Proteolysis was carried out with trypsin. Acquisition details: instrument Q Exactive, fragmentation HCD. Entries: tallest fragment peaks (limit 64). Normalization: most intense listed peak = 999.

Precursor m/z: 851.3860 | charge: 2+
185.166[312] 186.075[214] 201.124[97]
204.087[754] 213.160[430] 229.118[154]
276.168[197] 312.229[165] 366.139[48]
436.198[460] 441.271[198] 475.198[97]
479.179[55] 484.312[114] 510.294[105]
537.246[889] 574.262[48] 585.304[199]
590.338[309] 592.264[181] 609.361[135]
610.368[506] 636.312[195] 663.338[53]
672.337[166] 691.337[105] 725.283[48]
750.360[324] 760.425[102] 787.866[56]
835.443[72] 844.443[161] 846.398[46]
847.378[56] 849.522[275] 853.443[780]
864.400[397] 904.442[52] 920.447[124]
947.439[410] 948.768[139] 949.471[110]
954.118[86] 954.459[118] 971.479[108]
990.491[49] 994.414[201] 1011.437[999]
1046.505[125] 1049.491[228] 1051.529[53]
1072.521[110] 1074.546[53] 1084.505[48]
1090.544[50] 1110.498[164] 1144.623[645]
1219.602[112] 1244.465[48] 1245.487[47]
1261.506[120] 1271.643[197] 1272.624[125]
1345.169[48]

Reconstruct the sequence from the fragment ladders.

The 2+ precursor ion, m/z 851.3860, has neutral mass 1700.757 Da.

We read the y series from the C-terminus, starting from water plus a proton (19.018):
y2 276.168: +257.150 = a gap that may be E + K, or R + T (this step gives no order)
y3 436.198: +160.030 = C(+57.02)
y4 537.246: +101.048 = T
y5 636.312: +99.066 = V
y6 750.360: +114.048 = N
y7 864.400: +114.040 = N
y8 1011.437: +147.037 = M(+15.99)
y9 1110.498: +99.061 = V
y10 1261.506: +151.008 = C(+47.98)
From the last y ion up to MH+: 440.26 = a gap, left open

b series read N-terminus first; origin at a proton (1.007):
b2 213.160: +212.153 = a gap that may be L/I + V (this step gives no order)
b3 312.229: +99.069 = V
b4 441.271: +129.042 = E
b5 592.264: +150.993 = C(+47.98)
b6 691.337: +99.073 = V

The steps fix (212.153 Da)VEC[Trioxidation]VM[Oxidation]NNVTC[Carbamidomethyl](257.150 Da), where a mass stands for residues that they leave open.

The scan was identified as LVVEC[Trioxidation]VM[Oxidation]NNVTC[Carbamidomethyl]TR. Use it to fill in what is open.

212.153: LV, 212.152 by calculation
257.150: TR, 257.149 by calculation
The peptide's calculated mass is 1700.753 Da.

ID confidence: very likely, 90%
Marked peaks:
mz,ion
276.168,y2
436.198,y3
537.246,y4
636.312,y5
750.360,y6
864.400,y7
1011.437,y8
1110.498,y9
1261.506,y10
213.160,b2
312.229,b3
441.271,b4
592.264,b5
691.337,b6
846.398,y7-H2O
847.378,y7-NH3
947.439,y8-CH4SO
994.414,y8-NH3
1046.505,y9-CH4SO
1244.465,y10-NH3
574.262,b5-H2O
185.166,a2
663.338,a6
201.124,internal VT
229.118,internal VE
475.198,internal VM[Oxidation]NN
479.179,internal VVEC[Trioxidation]